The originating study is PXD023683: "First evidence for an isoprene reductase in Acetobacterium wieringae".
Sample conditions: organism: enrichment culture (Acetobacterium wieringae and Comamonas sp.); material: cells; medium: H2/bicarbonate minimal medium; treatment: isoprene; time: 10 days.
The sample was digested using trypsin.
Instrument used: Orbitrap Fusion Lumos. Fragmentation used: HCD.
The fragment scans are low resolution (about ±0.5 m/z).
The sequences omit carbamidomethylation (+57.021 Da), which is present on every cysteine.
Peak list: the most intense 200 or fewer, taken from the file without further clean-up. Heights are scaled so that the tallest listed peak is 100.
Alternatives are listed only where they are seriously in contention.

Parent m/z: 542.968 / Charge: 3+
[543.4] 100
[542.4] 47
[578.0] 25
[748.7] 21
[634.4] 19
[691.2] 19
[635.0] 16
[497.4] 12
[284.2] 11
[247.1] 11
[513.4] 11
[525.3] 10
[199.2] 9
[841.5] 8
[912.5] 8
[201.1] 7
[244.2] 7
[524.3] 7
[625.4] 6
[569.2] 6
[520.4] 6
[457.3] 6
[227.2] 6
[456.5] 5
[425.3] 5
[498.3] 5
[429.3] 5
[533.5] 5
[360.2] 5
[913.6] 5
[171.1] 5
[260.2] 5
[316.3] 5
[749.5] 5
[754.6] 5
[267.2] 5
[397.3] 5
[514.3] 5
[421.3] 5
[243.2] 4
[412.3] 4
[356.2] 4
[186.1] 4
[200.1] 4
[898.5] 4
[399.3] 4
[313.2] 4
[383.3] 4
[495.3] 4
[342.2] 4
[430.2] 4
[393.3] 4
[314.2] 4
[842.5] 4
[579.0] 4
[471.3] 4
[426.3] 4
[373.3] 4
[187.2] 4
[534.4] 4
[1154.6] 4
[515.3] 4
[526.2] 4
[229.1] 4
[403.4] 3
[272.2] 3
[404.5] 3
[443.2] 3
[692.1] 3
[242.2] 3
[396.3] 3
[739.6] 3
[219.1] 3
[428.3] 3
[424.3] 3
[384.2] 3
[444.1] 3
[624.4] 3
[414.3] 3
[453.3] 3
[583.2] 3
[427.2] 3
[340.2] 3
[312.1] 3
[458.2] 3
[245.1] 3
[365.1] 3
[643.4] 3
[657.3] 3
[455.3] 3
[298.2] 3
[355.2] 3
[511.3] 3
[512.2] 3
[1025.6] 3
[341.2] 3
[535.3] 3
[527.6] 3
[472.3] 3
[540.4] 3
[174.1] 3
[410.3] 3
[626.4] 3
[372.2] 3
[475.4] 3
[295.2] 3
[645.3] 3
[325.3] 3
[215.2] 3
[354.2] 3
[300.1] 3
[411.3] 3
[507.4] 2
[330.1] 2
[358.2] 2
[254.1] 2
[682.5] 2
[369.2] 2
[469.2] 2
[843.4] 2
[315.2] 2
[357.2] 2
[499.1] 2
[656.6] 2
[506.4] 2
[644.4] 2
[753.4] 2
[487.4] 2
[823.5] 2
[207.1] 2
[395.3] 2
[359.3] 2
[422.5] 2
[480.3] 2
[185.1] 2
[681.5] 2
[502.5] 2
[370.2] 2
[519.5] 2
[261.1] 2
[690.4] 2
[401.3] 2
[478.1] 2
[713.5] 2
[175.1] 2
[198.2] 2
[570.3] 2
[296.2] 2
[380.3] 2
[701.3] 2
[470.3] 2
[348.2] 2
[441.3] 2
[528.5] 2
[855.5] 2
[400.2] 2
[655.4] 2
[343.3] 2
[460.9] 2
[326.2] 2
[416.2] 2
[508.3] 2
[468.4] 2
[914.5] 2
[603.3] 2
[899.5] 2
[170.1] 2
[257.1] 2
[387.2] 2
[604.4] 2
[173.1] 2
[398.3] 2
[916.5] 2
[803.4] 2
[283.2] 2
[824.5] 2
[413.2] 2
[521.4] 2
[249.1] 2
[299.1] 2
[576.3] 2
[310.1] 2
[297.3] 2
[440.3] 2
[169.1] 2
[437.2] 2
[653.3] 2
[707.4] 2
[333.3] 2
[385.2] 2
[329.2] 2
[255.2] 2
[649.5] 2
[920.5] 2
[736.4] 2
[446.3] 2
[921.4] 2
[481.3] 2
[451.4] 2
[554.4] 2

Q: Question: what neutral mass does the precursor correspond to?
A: Taking the proton mass 1.00728 off the m/z and then multiplying by 3 gives 1625.882 Da.

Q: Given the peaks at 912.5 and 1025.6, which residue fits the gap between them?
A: Measured gap 113.1 versus residue mass 113.1: a match to leucine or isoleucine (L/I).

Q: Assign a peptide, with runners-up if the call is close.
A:
1. MDIIELASEKPKPR	confident

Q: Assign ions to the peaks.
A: y2 = 272.2, y4 = 497.4, y4++ = 249.1, y5 = 625.4, y6 = 754.6, y7 = 841.5, y7++ = 421.3, y8 = 912.5, y9 = 1025.6, y9++ = 513.4, y10 = 1154.6, y10++ = 578.0, y11++ = 634.4, y12++ = 691.2, y13++ = 748.7, b2 = 247.1, b3 = 360.2, b8++ = 437.2, y6-H2O = 736.4, b2-H2O = 229.1, b3-H2O = 342.2, a2 = 219.1, y4 isotope = 498.3, y5 isotope = 626.4, y7 isotope = 842.5, y8 isotope = 913.6

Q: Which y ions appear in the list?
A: y2, y4, y5, y6, y7, y8, y9, y10, y11, y12 and y13.